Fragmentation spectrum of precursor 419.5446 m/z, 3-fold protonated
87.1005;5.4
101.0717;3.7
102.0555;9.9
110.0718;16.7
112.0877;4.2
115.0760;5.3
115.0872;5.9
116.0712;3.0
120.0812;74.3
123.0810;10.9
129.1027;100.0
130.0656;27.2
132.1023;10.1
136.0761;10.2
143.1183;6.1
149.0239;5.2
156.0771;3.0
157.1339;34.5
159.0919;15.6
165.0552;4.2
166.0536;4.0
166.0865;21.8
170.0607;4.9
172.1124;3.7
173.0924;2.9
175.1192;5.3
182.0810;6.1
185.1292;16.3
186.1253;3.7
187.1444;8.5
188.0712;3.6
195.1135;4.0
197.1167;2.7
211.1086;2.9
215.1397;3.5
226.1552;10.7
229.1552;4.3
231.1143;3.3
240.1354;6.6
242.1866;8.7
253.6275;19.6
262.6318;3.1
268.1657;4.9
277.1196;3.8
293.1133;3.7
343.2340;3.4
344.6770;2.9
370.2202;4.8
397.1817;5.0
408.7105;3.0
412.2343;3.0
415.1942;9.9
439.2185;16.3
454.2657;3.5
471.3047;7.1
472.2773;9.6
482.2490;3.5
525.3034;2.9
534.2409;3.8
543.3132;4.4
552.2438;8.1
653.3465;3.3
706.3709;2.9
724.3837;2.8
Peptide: EERHPKWQF
Conf.: 95%
Runners-up: -
PTMs: none
Chemical formula: C58H81N17O15
Calculated mass: 1255.6098 Da
Mass error: +1.7 ppm
Cleavages seen: 4 of 8
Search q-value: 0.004
Residues the ladder does not order: E1-R3, P5-W7
Fragment annotation: 101.0717 (imm(Q)) | 102.0555 (a1+) | 110.0718 (imm(H)) | 112.0877 (imm(R-NH3)) | 120.0812 (imm(F)) | 159.0919 (imm(W)) | 166.0865 (y1+) | 277.1196 (y2-NH3+) | 344.6770 (y5-NH3++) | 397.1817 (b3-H2O+) | 412.2343 (internal PKW) | 415.1942 (b3+) | 482.2490 (b7++) | 534.2409 (b4-H2O+) | 552.2438 (b4+)

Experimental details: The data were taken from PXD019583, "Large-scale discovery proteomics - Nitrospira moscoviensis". The sample was sourced from Nitrospira moscoviensis. Conditions of this sample: strain: M-1; genome: NZ_CP011801.1; material: cells; medium: NOB mineral salts medium with nitrite; setting: membrane bioreactor, steady state; extract: membrane protein fraction (DDM solubilised). Peptides were generated by digestion with chymotrypsin. Acquired on Q Exactive.